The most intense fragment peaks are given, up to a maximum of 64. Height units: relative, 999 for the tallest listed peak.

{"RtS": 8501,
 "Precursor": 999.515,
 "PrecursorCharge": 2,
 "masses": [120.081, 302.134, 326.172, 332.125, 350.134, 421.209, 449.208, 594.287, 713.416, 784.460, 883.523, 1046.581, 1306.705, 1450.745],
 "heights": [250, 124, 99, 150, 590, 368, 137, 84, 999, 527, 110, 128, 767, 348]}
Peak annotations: 713.416 y6; 784.460 y7; 883.523 y8; 1046.581 y9; 1306.705 y11; 1450.745 y13; 350.134 b3; 449.208 b4; 332.125 b3-18; 421.209 a4; 302.134 internal-SDV; 326.172 internal-PEV; 594.287 internal-PYYVA; 120.081 imm. F
Sequence: FSDVVGSPYYVAPEVLQK (confidence 90%)
PTMs: none; Theoretical neutral mass: 1997.0146 Da; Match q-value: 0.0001; Neutral mass: 1997.015 Da

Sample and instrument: The enzyme used for digestion was trypsin. Spectra were acquired on Q Exactive.